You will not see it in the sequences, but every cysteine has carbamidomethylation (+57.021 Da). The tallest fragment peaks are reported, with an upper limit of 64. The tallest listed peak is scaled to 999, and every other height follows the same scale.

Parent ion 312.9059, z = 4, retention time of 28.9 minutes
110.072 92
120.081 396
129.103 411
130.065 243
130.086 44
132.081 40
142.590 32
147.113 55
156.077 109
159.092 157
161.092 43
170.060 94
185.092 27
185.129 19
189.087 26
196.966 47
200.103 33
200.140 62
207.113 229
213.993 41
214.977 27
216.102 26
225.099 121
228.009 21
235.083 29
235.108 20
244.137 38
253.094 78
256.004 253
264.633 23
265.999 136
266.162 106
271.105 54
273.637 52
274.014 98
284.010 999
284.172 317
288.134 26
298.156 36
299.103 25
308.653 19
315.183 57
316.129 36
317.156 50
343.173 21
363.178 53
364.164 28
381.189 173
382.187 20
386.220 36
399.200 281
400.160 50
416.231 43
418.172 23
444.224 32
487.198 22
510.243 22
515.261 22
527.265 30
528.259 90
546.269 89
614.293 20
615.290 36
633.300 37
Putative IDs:
#1 AKWETSFN[Deamidated]HK	high, 99%
Precursor error: +0.8 ppm
Bond coverage: 8 of 9
Protein: Plasma serine protease inhibitor (SERPINA5, P05154)
Measured neutral mass: 1247.594 Da
Order not shown by the fragments: A1-K2
Ion assignments:
110.072 92 H immonium
120.081 396 F immonium
129.103 411 y1-H2O
130.065 243 none
130.086 44 y1-NH3
132.081 40 none
142.590 32 y2^2
147.113 55 y1
156.077 109 none
159.092 157 W immonium
161.092 43 none
170.060 94 none
185.092 27 none
185.129 19 none
189.087 26 none
196.966 47 none
200.103 33 y3^2
200.140 62 b2
207.113 229 none
213.993 41 none
214.977 27 none
216.102 26 none
225.099 121 none
228.009 21 none
235.083 29 none
235.108 20 none
244.137 38 none
253.094 78 none
256.004 253 none
264.633 23 none
265.999 136 none
266.162 106 y2-H2O
271.105 54 none
273.637 52 y4^2
274.014 98 none
284.010 999 none
284.172 317 y2
288.134 26 none
298.156 36 none
299.103 25 none
308.653 19 none
315.183 57 none
316.129 36 none
317.156 50 y5^2
343.173 21 b6-H2O^2
363.178 53 none
364.164 28 none
381.189 173 y3-H2O
382.187 20 none
386.220 36 b3
399.200 281 y3
400.160 50 int FN[Deamidated]H
416.231 43 none
418.172 23 none
444.224 32 int KWE
487.198 22 int SFN[Deamidated]H
510.243 22 none
515.261 22 b4
527.265 30 none
528.259 90 y4-H2O
546.269 89 y4
614.293 20 none
615.290 36 y5-H2O
633.300 37 y5

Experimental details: The sample was sourced from Homo sapiens. Protease for the digest: trypsin. Fragmentation was done with HCD.